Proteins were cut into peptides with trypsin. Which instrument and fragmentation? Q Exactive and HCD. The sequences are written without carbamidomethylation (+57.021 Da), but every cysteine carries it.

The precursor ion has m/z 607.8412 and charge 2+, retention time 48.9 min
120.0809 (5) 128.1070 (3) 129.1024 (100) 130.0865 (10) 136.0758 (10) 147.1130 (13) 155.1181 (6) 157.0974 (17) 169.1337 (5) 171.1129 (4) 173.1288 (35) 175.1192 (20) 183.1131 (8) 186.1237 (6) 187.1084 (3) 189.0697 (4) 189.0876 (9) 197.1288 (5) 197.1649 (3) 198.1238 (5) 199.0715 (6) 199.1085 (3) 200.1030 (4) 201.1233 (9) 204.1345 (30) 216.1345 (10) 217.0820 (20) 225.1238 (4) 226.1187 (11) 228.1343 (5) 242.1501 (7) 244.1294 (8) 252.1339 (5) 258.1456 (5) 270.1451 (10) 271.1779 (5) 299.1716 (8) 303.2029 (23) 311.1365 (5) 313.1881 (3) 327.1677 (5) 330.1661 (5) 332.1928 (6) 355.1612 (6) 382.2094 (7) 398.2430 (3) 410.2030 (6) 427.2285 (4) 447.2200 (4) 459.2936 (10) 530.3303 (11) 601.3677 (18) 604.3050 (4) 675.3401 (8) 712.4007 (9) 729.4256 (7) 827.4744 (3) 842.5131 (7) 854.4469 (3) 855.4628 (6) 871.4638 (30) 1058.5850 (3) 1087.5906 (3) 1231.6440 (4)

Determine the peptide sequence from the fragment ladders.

The neutral mass of the precursor (m/z 607.8412, 2+) is 1213.668 Da.

y ladder from the C-terminus, baseline water + proton = 19.018:
y1 147.1130: +128.0952 = K
y2 204.1345: +57.0215 = G
y3 303.2029: +99.0684 = V
y? 459.2936: +156.0907 = tentatively R, or G + V, order unknown
y? 530.3303: +71.0367 = A
y? 601.3677: +71.0374 = A
y? 729.4256: +128.0579 = Q
y? 842.5131: +113.0875 = L/I
y? 1058.5850: +216.0719 = tentatively D + T, or E + S, order unknown
MH+ exceeds the last y ion by 156.09, corresponding to tentatively R, or G + V, order unknown

We read the b series from the N-terminus, starting from a proton (1.007):
b? 157.0974: +156.0901 = tentatively R, or G + V, order unknown
b? 244.1294: +87.0320 = S

From b 244.1294, y 842.5131 and the neutral mass: 129.04 = E

These steps get as far as <gap 156.0901>SELQAA<gap 156.0907>VGK, leaving the gaps open. Each L may be isoleucine.

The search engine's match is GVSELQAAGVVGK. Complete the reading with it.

GV accounts for the 156.0901 gap (calc. 156.090).
GV accounts for the 156.0907 gap (calc. 156.090).
Peptide mass: 1213.667 Da (calculated).

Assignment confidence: 0.99
Matched peaks: 129.1024 a2+, 204.1345 y2+, 303.2029 y3+, 217.0820 int. SE, 601.3677 y7+, 157.0974 b2+, 147.1130 y1+, 530.3303 y6+, 226.1187 b3-H2O+, 459.2936 y5+, 216.1345 a3+, 130.0865 y1-NH3+, 189.0876 int. SE-CO, 712.4007 y8-NH3+, 299.1716 int. AAGV, 244.1294 b3+, 729.4256 y8+, 242.1501 int. LQ, 842.5131 y9+, 199.0715 int. SE-H2O, 355.1612 b4-H2O+, 186.1237 y2-H2O+, 228.1343 int. AGV, 330.1661 int. SEL, 200.1030 int. QA, 187.1084 y2-NH3+, 313.1881 int. LQA, 1058.5850 y11+